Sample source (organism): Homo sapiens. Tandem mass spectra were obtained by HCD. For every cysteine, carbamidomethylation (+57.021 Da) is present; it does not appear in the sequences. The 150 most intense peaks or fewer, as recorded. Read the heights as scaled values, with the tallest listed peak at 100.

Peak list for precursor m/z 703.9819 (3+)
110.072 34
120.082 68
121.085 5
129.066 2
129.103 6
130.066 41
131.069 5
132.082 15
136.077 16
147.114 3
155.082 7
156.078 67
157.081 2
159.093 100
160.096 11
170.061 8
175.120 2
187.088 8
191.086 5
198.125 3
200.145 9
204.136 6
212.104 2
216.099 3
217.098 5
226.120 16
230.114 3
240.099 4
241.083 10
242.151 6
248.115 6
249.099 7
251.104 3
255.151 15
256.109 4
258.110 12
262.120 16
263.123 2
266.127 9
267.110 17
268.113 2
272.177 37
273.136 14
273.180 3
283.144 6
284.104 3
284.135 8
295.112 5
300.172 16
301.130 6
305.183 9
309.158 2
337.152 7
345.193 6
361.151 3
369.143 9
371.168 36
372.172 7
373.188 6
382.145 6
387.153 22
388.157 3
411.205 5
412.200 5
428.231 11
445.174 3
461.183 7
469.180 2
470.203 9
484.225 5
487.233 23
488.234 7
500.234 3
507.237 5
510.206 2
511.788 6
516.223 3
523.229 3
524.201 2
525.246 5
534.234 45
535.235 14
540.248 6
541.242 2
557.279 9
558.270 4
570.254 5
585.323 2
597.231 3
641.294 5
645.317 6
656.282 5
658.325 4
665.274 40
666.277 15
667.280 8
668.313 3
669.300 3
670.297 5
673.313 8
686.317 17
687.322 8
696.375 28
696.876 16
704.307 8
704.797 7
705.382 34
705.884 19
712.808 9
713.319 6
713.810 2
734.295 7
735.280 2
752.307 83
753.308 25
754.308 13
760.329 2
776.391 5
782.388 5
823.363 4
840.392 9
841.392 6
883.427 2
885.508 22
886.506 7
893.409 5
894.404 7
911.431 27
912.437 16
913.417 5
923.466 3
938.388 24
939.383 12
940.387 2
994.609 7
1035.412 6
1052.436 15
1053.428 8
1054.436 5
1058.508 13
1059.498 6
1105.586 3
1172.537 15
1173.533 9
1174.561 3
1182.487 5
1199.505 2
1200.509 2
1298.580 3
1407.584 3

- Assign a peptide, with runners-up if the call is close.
  WLQEEPGAFNWSMYSQH 0.99

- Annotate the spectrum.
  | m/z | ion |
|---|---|
| 110.072 | imm(H) |
| 120.082 | imm(F) |
| 121.085 | imm(F) isotope |
| 129.066 | internal GA |
| 136.077 | imm(Y) |
| 155.082 | internal PG |
| 156.078 | y1+ |
| 157.081 | y1+ isotope |
| 159.093 | imm(W) |
| 160.096 | imm(W) isotope |
| 216.099 | internal SQ |
| 226.120 | internal PGA |
| 230.114 | internal QE-CO |
| 240.099 | internal QE-H2O |
| 242.151 | internal LQ |
| 251.104 | internal YS |
| 258.110 | internal QE |
| 262.120 | internal FN |
| 263.123 | internal FN isotope |
| 266.127 | y2-H2O+ |
| 267.110 | y2-NH3+ |
| 268.113 | y2-NH3+ isotope |
| 272.177 | a2+ |
| 273.136 | internal NW-CO |
| 273.180 | a2+ isotope |
| 284.135 | y2+ |
| 295.112 | internal MY |
| 300.172 | b2+ |
| 301.130 | internal NW |
| 369.143 | internal QEE-H2O |
| 371.168 | y3+ |
| 372.172 | y3+ isotope |
| 373.188 | internal PGAF |
| 382.145 | internal SMY |
| 387.153 | internal QEE |
| 388.157 | internal QEE isotope |
| 411.205 | b3-NH3+ |
| 428.231 | b3+ |
| 461.183 | y7-NH3++ |
| 469.180 | internal SMYS |
| 487.233 | internal PGAFN |
| 488.234 | internal PGAFN isotope |
| 510.206 | internal MYSQ |
| 516.223 | y4-H2O+ |
| 534.234 | y4+ |
| 535.235 | internal FNWS |
| 540.248 | b4-NH3+ |
| 557.279 | b4+ |
| 658.325 | a5+ |
| 665.274 | y5+ |
| 666.277 | y5+ isotope |
| 667.280 | y5+ 2nd isotope |
| 668.313 | b5-H2O+ |
| 673.313 | internal PGAFNW |
| 686.317 | b5+ |
| 687.322 | b5+ isotope |
| 712.808 | y12++ |
| 734.295 | y6-H2O+ |
| 735.280 | y6-NH3+ |
| 752.307 | y6+ |
| 753.308 | y6+ isotope |
| 754.308 | y6+ 2nd isotope |
| 823.363 | b7-NH3+ |
| 840.392 | b7+ |
| 841.392 | b7+ isotope |
| 894.404 | b8-NH3+ |
| 911.431 | b8+ |
| 912.437 | b8+ isotope |
| 938.388 | y7+ |
| 1035.412 | y8-NH3+ |
| 1052.436 | y8+ |
| 1058.508 | b9+ |
| 1172.537 | b10+ |
| 1173.533 | b10+ isotope |
| 1199.505 | y9+ |
| 1200.509 | y9+ isotope |
| 1407.584 | y12-NH3+ |

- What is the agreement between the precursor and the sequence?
  Expected m/z 703.9756; deviation +8.9 ppm.

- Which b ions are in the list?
  b2, b3, b4, b5, b7, b8, b9 and b10.